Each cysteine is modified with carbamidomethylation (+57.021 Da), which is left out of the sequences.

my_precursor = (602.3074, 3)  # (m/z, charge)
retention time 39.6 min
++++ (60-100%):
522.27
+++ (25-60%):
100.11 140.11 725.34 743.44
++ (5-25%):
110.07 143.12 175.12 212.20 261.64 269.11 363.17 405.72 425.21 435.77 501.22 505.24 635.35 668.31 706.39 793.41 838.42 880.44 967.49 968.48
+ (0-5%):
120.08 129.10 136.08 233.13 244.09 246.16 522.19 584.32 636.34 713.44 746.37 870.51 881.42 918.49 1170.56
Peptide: MHSAGK[Propionyl]GISSSAIPYSR
Conf.: 90%
Mods: propionylation on K6
Elemental formula: C77H125N23O25S
Calculated monoisotopic mass: 1803.8938 Da
Matched intensity: 61%
Bonds covered: 11 of 16
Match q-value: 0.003
Species: Saccharomyces cerevisiae
Marked peaks:
522.27 → y(4)
725.34 → b(7)
967.49 → y(9)
706.39 → y(6)
793.41 → y(7)
635.35 → y(5)
668.31 → b(6)
880.44 → y(8)
838.42 → b(8)
505.24 → y(4)-NH3
175.12 → y(1)
269.11 → b(2)
261.64 → y(4)^2+
110.07 → H immonium
363.17 → b(7)^2+
425.21 → y(3)
1170.56 → b(12)
136.08 → Y immonium

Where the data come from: Sample organism: Saccharomyces cerevisiae. Protein digestion was performed with trypsin. Data acquired on Q Exactive HF.